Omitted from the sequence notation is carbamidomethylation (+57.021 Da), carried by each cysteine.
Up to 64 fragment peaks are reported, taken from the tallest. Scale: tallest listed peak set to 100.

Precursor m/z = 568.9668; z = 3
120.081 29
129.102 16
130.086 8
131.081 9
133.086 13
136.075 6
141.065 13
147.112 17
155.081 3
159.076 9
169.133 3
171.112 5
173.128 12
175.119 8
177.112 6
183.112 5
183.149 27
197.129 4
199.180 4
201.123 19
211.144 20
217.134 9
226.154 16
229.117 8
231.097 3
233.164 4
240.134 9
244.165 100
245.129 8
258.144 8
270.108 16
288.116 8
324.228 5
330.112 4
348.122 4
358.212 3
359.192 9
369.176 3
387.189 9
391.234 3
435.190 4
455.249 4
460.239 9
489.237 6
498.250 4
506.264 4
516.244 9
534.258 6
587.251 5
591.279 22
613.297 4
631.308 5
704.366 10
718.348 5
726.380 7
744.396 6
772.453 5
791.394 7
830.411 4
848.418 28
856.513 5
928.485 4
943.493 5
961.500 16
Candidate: GTEVFPILGSLMTDPK (secure, 99%)
Molecular formula: C77H125N17O24S; Monoisotopic mass: 1703.8804 Da; Matched intensity: 85%; Cleavages seen: 14 of 15; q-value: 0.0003; Source protein: Cytochrome P450 2A12 (Cyp2a12, P56593); Residues: 386-401; Taxon: Mus musculus; Order not shown by the fragments: G1-T2
Fragment ions:
120.081	Imm-F
129.102	y1-H2O
130.086	y1-NH3
131.081	a2
141.065	b2-H2O
147.112	y1
159.076	b2
171.112	internal LG
173.128	internal SL-CO
183.112	internal SL-H2O
183.149	internal PI-CO
201.123	internal SL
211.144	internal PI
217.134	internal FP-CO
226.154	y2-H2O
229.117	internal EV
231.097	internal TE
240.134	internal LGS-H2O
244.165	y2
245.129	internal FP
258.144	internal LGS
270.108	b3-H2O
288.116	b3
324.228	internal PIL
330.112	internal MTD-H2O
348.122	internal MTD
358.212	internal FPI
359.192	y3
369.176	b4-H2O
387.189	b4
460.239	y4
516.244	b5-H2O
534.258	b5
591.279	y5
613.297	b6-H2O
631.308	b6
704.366	y6
726.380	b7-H2O
744.396	b7
791.394	y7
830.411	y8-H2O
848.418	y8
943.493	y9-H2O
961.500	y9

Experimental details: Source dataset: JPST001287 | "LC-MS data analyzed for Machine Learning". In terms of species, the sample is from Mus musculus. Recorded for this sample: strain: C57BL/6; material: liver; health: healthy adult male; extract: tryptic and Lys-C peptides. Digested with trypsin. Recorded on Q Exactive.